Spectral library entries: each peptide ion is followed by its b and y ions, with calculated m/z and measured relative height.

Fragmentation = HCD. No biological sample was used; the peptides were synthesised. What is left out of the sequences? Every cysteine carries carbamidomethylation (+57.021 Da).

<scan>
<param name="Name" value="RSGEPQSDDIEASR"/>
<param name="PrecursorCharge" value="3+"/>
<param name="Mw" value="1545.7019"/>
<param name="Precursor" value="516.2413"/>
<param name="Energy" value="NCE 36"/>
<mass_to_charge>430.204 462.231 892.401 575.315 333.188 690.342 972.402 655.316 805.369 175.119 527.257 262.151 301.162 857.375 244.140 328.162 742.348 371.678 1020.459</mass_to_charge>
<intensity>100 55 34 29 25 25 19 17 16 11 11 6 6 4 2 2 2 1 1</intensity>
<annotation>"b4" "y4" "y8" "y5" "y3" "y6" "b9" "b6" "y7" "y1" "b5" "y2" "b3" "b8" "b2" "b6 2+" "b7" "b7 2+" "y9"</annotation>
</scan>

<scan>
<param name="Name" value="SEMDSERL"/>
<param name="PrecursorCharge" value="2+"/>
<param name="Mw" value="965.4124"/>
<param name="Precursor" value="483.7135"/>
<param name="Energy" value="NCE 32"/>
<mass_to_charge>750.345 619.305 217.082 504.278 288.203 417.246 375.676 879.388</mass_to_charge>
<intensity>100 62 51 49 7 5 2 2</intensity>
<annotation>"y6" "y5" "b2" "y4" "y2" "y3" "y6 2+" "y7"</annotation>
</scan>

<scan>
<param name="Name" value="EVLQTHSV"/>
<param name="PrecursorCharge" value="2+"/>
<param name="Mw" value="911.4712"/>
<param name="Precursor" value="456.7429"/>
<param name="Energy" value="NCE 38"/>
<mass_to_charge>342.177 443.225 229.118 684.367 571.283 118.086 205.118</mass_to_charge>
<intensity>100 50 38 31 21 17 17</intensity>
<annotation>"y3" "y4" "b2" "y6" "y5" "y1" "y2"</annotation>
</scan>

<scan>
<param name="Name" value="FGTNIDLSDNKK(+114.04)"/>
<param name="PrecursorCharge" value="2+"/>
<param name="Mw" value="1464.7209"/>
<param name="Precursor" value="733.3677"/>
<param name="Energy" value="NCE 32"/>
<mass_to_charge>933.464 705.353 818.437 503.294 389.251 1046.548 205.097 618.321 261.156 420.188 533.272 306.145 1160.591 648.299 761.383 1318.660 603.293 1261.638</mass_to_charge>
<intensity>100 68 42 38 30 27 25 25 24 19 15 13 13 9 4 4 3 3</intensity>
<annotation>"y7" "y5" "y6" "y3" "y2" "y8" "b2" "y4" "y1" "b4" "b5" "b3" "y9" "b6" "b7" "y11" "b11 2+" "y10"</annotation>
</scan>

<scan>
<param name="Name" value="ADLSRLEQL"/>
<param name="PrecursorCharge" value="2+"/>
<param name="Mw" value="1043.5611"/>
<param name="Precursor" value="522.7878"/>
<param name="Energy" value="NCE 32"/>
<mass_to_charge>785.415 745.420 858.504 913.474 187.071 132.102 543.289 656.373 973.531 658.388 260.160 300.155 393.211 387.187 389.203 457.241 487.269 429.756</mass_to_charge>
<intensity>100 90 66 47 45 38 29 19 19 14 13 6 5 3 2 2 2 1</intensity>
<annotation>"b7" "y6" "y7" "b8" "b2" "y1" "b5" "b6" "y8" "y5" "y2" "b3" "b7 2+" "b4" "y3" "b8 2+" "y8 2+" "y7 2+"</annotation>
</scan>

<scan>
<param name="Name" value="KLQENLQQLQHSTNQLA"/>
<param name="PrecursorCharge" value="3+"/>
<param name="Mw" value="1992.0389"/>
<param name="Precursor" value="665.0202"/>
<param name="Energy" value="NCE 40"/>
<mass_to_charge>613.330 726.414 203.139 370.245 499.287 242.186 854.473 982.532 1223.674 831.932 724.386 680.870 1095.616 491.769 363.711 427.740 895.961 307.169</mass_to_charge>
<intensity>100 94 91 67 48 45 45 45 42 30 27 24 24 18 15 12 12 9</intensity>
<annotation>"b5" "b6" "y2" "b3" "b4" "b2" "b7" "b8" "b10" "b14 2+" "b12 2+" "b11 2+" "b9" "b8 2+" "b6 2+" "b7 2+" "b15 2+" "b5 2+"</annotation>
</scan>